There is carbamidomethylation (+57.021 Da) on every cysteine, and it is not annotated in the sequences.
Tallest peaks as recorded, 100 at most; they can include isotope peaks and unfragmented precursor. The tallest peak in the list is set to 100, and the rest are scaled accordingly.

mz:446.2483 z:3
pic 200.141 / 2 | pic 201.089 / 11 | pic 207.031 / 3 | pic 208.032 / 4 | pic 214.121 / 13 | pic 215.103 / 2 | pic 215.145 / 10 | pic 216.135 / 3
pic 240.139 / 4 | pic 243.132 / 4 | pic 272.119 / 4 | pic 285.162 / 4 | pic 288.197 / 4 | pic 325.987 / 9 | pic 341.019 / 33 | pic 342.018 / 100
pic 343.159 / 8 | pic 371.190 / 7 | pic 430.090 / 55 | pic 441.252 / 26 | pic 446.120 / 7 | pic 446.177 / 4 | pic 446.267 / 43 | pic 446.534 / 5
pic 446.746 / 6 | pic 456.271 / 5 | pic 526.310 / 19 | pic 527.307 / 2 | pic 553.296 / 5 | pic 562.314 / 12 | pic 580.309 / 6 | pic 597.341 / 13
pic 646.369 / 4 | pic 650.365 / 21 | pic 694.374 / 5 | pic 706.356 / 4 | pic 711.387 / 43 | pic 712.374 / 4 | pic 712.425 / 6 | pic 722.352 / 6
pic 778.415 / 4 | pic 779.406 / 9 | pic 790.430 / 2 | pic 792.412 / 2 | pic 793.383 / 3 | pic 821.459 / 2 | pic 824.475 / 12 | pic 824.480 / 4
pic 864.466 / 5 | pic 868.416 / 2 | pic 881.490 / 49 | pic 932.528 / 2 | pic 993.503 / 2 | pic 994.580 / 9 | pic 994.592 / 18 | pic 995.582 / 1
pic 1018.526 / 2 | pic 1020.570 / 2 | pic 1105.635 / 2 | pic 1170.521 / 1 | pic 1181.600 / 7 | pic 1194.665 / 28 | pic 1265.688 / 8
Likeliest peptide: AAAEIGINATHLR
How sure: high
Modified residues: none
Error: -2.1 ppm
Bonds covered: 10 of 12
Measured neutral mass: 1335.723 Da
Matched peaks: 214.121 b3 | 243.132 EI internal | 288.197 y2 | 343.159 b4 | 371.190 AEIG internal | 441.252 y8(2+) | 526.310 y4 | 562.314 y10(2+) | 580.309 y5-NH3 | 597.341 y5 | 694.374 y6-NH3 | 711.387 y6 | 824.475 y7 | 864.466 y8-NH3 | 881.490 y8 | 994.580 y9 | 995.582 y9 isotope | 1194.665 y11 | 1265.688 y12

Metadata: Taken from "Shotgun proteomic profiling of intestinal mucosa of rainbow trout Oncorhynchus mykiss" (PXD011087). Organism(s): Oncorhynchus mykiss. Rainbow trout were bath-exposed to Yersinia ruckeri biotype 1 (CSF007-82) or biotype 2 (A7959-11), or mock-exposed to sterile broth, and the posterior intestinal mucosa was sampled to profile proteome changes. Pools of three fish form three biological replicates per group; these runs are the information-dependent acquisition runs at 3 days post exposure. Sample conditions: material: posterior intestinal mucosa; treatment: Yersinia ruckeri biotype 2 (A7959-11) bath exposure; time: 3 days post exposure; extract: FASP tryptic digest. The sample was digested using trypsin. Instrument of acquisition: TripleTOF 5600.